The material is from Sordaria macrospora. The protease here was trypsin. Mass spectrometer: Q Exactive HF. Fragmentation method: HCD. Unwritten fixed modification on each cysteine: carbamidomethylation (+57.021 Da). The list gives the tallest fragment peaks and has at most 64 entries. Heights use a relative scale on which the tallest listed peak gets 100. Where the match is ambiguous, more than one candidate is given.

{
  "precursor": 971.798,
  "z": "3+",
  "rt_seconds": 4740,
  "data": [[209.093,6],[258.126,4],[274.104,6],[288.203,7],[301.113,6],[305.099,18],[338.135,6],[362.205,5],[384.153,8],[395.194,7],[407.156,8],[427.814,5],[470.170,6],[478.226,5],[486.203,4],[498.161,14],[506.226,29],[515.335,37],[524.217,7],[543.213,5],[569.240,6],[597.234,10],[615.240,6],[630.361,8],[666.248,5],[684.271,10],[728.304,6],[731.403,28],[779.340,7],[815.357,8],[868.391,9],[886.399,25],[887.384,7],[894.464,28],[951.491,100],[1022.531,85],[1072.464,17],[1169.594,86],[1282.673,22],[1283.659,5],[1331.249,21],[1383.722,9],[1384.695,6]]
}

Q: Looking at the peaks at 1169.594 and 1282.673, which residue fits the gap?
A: The gap comes to 113.079. The residue that fits is leucine or isoleucine (L/I), residue mass 113.084.

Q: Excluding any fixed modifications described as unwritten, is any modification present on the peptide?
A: No modification to report.

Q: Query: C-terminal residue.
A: Arginine, R.

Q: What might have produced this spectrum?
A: EPECVSLAWSADGQTLFAGYTDNIIR
Confidence: 99%

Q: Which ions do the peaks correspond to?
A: 209.093 -> b2-H2O; 258.126 -> internal-AW; 274.104 -> internal-SAD; 288.203 -> y2; 301.113 -> internal-DGQ; 338.135 -> b3-H2O; 362.205 -> internal-TLF; 486.203 -> internal-PECV; 498.161 -> b4-H2O; 515.335 -> y4; 597.234 -> b5-H2O; 615.240 -> b5; 630.361 -> y5; 684.271 -> b6-H2O; 731.403 -> y6; 815.357 -> b7; 868.391 -> b8-H2O; 886.399 -> b8; 894.464 -> y7; 951.491 -> y8; 1022.531 -> y9; 1072.464 -> b9; 1169.594 -> y10; 1282.673 -> y11; 1383.722 -> y12

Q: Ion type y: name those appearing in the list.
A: y2, y4, y5, y6, y7, y8, y9, y10, y11 and y12.